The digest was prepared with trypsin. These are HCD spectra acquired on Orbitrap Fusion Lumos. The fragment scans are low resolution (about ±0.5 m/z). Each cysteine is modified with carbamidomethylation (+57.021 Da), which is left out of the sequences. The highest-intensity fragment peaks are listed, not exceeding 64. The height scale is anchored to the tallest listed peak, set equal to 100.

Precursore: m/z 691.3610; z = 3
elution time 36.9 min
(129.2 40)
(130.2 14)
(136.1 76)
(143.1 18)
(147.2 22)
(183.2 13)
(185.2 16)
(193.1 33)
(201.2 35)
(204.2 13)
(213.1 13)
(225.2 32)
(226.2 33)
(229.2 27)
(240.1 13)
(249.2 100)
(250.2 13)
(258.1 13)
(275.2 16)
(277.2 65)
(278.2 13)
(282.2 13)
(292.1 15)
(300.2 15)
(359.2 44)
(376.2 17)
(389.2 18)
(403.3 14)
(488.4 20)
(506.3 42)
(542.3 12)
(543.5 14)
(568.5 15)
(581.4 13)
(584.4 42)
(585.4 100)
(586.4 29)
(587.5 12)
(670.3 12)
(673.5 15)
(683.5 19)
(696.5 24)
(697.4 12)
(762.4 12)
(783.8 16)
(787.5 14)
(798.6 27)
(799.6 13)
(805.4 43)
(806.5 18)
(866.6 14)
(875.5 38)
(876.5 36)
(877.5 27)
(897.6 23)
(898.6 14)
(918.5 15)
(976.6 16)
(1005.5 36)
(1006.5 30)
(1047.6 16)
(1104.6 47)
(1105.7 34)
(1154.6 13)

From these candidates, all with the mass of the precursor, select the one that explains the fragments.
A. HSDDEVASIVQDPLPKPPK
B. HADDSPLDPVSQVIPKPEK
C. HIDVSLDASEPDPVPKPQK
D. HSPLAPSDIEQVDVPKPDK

Candidate D: HSPLAPSDIEQVDVPKPDK.

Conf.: 99%
Assignments:
129.2: y1-H2O
147.2: y1
225.2: b2
359.2: y3
403.3: b8++
488.4: b5-H2O
506.3: b5
584.4: y5
585.4: b6-H2O
586.4: b6-H2O isotope
683.5: y6
783.8: y14++
787.5: b8-H2O
798.6: y7
799.6: y7 isotope
805.4: b8
806.5: b8 isotope
897.6: y8
898.6: y8 isotope
918.5: b9
1047.6: b10
1154.6: y10